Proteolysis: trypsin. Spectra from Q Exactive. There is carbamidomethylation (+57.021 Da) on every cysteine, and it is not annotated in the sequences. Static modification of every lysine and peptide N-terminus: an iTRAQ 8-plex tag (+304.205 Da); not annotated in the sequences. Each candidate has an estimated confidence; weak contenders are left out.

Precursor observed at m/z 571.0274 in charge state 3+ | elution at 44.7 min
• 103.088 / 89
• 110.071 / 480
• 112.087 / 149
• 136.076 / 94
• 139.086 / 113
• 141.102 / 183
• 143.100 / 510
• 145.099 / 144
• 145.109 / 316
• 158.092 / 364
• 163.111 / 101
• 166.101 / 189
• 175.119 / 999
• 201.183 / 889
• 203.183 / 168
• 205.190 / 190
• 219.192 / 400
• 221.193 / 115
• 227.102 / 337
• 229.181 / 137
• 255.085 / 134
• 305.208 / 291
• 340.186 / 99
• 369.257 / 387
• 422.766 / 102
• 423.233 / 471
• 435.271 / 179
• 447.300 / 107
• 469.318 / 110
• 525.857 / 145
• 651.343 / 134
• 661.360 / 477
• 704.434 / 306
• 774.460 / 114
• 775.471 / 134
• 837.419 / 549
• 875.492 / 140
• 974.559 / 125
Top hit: KVTIPELFR, probability 99%
Elemental formula: C66[13C]14H135N19[15N]2O19
Mass error: -2.9 ppm
Share of listed intensity explained: 36%
Bonds covered: 6 of 8
Order taken from the database: P5-E6, L7-F8
Ions assigned:
• 103.088 / 89 ?
• 110.071 / 480 ?
• 112.087 / 149 immonium R-NH3
• 136.076 / 94 ?
• 139.086 / 113 ?
• 141.102 / 183 ?
• 143.100 / 510 ?
• 145.099 / 144 ?
• 145.109 / 316 ?
• 158.092 / 364 y1-NH3
• 163.111 / 101 ?
• 166.101 / 189 ?
• 175.119 / 999 y1
• 201.183 / 889 ?
• 203.183 / 168 ?
• 205.190 / 190 ?
• 219.192 / 400 ?
• 221.193 / 115 ?
• 227.102 / 337 ?
• 229.181 / 137 ?
• 255.085 / 134 ?
• 305.208 / 291 cleaved tag
• 340.186 / 99 int. IPE
• 369.257 / 387 b1++
• 422.766 / 102 ?
• 423.233 / 471 ?
• 435.271 / 179 y3
• 447.300 / 107 ?
• 469.318 / 110 b3++
• 525.857 / 145 b4++
• 651.343 / 134 ?
• 661.360 / 477 y5
• 704.434 / 306 ?
• 774.460 / 114 y6
• 775.471 / 134 ?
• 837.419 / 549 ?
• 875.492 / 140 y7
• 974.559 / 125 y8